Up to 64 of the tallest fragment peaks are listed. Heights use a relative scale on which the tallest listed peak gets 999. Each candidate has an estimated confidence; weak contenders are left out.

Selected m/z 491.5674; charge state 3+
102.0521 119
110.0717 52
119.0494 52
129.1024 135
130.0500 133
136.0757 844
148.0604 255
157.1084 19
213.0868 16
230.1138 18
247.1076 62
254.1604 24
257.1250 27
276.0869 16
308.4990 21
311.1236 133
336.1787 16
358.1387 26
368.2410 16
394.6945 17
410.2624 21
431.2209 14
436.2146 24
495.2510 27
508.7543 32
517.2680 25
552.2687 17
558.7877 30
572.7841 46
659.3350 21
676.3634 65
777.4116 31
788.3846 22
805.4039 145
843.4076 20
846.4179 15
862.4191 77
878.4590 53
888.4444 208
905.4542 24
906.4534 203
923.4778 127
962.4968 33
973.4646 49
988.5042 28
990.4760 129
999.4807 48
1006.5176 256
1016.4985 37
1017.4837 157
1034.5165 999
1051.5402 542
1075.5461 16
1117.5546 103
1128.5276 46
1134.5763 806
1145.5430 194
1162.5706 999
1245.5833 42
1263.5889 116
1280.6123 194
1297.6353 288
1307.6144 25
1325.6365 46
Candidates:
#1 RPREHETQQYE (prob. 99%)
Mass error: -0.0 ppm
Bonds covered: 8 of 10
Source protein: Ameloblastin (AMBN, Q9NP70)
Protein positions: 90-100
Taxon: Homo sapiens
Observed mass: 1471.680 Da
Stretches of unproven order: R1-P2, E4-H5
Labelled peaks:
* 148.0604 = y1
* 311.1236 = y2
* 254.1604 = b2
* 410.2624 = b3
* 676.3634 = b5
* 805.4039 = b6
* 906.4534 = b7
* 1034.5165 = b8
* 1162.5706 = b9
* 1325.6365 = b10
* 130.0500 = y1-H2O
* 659.3350 = b5-NH3
* 788.3846 = b6-NH3
* 394.6945 = b6-NH3(2+)
* 888.4444 = b7-H2O
* 1016.4985 = b8-H2O
* 1017.4837 = b8-NH3
* 508.7543 = b8-H2O(2+)
* 1145.5430 = b9-NH3
* 572.7841 = b9-H2O(2+)
* 1307.6144 = b10-H2O
* 777.4116 = a6
* 878.4590 = a7
* 1006.5176 = a8
* 1134.5763 = a9
* 1297.6353 = a10
* 230.1138 = int(TQ)
* 257.1250 = int(QQ)
* 110.0717 = Imm-H
* 136.0757 = Imm-Y

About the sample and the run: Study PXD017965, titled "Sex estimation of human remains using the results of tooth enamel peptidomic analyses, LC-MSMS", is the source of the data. The sample originates from Homo sapiens. Sample details: material: tooth enamel (archaeological remains). Which protease was used? None; the peptides were measured undigested. What were the spectra measured on? Q Exactive.